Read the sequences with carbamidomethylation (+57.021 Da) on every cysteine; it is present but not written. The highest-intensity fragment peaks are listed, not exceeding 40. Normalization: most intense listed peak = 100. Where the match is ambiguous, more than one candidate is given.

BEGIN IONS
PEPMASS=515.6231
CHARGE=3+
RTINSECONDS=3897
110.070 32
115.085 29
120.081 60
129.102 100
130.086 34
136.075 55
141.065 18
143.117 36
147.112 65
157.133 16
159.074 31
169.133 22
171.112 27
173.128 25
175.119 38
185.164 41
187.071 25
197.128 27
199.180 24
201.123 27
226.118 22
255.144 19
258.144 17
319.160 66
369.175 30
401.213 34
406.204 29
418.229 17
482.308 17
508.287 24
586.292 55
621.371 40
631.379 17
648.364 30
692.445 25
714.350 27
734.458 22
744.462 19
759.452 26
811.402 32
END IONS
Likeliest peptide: ISHLGLLPQGQPER
Confidence: very high, 99%
Modified residues: none
Calculated mass: 1543.8471 Da
Precursor mass error: +0.3 ppm
Bond coverage: 8 of 13
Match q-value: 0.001
Residues whose order the peaks leave open: I1-S2, H3-G5, G10-Q11, P12-E13
Interpreted peaks: H immonium 110.070, a2 173.128, y1 175.119, b2 201.123, y3 401.213, y7++ 406.204, b5 508.287, y5 586.292, b6 621.371, y6 714.350, b7 734.458, y7 811.402

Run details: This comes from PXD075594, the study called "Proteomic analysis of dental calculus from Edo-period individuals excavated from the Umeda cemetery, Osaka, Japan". Protein cleavage by trypsin. Precursors were fragmented using HCD; instrument: Q Exactive Plus.